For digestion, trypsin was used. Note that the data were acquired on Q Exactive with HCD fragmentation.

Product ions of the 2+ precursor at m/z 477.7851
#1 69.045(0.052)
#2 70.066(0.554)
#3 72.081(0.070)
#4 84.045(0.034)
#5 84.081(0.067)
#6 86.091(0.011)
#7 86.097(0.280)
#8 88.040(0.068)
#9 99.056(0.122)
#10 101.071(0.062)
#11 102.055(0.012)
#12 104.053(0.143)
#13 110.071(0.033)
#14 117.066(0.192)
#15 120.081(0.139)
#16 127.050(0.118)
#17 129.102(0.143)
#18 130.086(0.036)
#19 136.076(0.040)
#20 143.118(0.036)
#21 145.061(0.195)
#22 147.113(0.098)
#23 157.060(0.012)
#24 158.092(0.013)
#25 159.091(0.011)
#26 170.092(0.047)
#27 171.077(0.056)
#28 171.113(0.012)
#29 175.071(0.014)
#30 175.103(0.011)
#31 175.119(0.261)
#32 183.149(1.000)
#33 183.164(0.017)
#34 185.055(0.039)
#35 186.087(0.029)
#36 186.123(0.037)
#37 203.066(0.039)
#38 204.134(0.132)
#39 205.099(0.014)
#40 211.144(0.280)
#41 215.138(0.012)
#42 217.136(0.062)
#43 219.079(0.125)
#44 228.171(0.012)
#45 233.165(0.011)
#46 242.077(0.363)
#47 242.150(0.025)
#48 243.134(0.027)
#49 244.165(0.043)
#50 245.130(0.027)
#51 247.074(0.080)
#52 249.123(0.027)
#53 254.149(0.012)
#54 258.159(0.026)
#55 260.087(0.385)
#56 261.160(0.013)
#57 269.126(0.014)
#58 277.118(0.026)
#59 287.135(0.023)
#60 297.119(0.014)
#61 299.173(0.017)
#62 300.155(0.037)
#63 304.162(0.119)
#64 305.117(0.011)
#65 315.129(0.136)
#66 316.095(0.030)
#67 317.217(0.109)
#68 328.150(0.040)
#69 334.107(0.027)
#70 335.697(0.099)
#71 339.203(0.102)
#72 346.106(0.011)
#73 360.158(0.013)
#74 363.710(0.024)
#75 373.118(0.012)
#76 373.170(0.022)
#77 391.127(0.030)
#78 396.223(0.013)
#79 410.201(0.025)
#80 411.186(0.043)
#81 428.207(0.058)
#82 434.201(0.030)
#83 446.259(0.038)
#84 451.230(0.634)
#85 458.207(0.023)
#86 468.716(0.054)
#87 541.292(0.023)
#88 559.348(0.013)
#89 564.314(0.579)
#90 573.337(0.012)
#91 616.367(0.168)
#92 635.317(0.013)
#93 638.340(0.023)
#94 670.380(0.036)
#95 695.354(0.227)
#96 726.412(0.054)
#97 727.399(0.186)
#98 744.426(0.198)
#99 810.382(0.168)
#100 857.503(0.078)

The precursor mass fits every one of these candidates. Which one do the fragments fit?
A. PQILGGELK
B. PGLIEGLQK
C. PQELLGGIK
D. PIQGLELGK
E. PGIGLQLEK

Which one? D, PIQGLELGK.

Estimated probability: 99%
Fragment assignments: 183.149 = a2, 70.066 = P immonium, 211.144 = b2, 86.097 = L/I immonium, 744.426 = y7, 727.399 = y7-NH3, 616.367 = y6, 129.102 = y1-H2O, 204.134 = y2, 317.217 = y3, 339.203 = b3, 147.113 = y1, 857.503 = y8, 84.081 = K-NH3 immonium, 101.071 = Q immonium, 726.412 = y7-H2O, 446.259 = y4, 300.155 = int(GLE), 186.123 = y2-H2O, 130.086 = y1-NH3, 84.045 = E-H2O immonium, 363.710 = y7-H2O(2+), 638.340 = b6, 299.173 = int(IQG), 559.348 = y5, 396.223 = b4, 102.055 = E immonium